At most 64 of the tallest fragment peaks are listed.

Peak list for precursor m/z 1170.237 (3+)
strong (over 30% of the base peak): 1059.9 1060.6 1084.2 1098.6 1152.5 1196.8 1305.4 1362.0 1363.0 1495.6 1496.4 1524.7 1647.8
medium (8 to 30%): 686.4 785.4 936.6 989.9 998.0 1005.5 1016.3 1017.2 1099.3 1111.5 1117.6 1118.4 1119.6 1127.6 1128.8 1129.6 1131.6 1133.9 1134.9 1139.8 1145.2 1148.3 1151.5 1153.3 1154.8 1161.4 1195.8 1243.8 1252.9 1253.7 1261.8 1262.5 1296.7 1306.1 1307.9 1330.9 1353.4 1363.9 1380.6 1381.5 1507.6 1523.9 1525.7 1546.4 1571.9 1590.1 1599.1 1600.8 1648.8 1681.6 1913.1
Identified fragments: b7 (686.4); b8 (785.4); y8 (1005.5); y27 3+ (1016.3); y28 3+ (1059.9); y18 2+ (1084.2); y29 3+ or b11-H2O (1098.6); y19 2+ (1127.6); b21-H2O 2+ (1128.8); b12 (1253.7); y21 2+ (1261.8); y22 2+ (1305.4); y23 2+ (1362.0); y11 (1380.6); y11 isotope (1381.5); y26 2+ (1495.6); b27 2+ (1507.6); y27 2+ (1523.9); b29 2+ (1599.1)
Likeliest peptide: TIDMGPAVISMHSPMEITSKFDLYNAYLAYK isolated at M+2
Confidence: moderate, 80%
Could also be: TIDMGPAVISMHSPMEITSKFDLYN[+0.9840]AYLAYK isolated at M+1 (very low, 10%)

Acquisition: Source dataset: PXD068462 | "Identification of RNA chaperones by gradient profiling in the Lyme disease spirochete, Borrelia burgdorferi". Source species: Borreliella burgdorferi. Recorded for this sample: run type: fraction series; strain: B31-5A4; material: cell lysate; medium: BSK-II medium; extract: glycerol gradient 10-40% fraction; fraction: fraction 7. The protease here was trypsin. The instrument was LTQ Orbitrap Velos, and the fragmentation method was CID. MS2 resolution: low (0.5 m/z tolerance).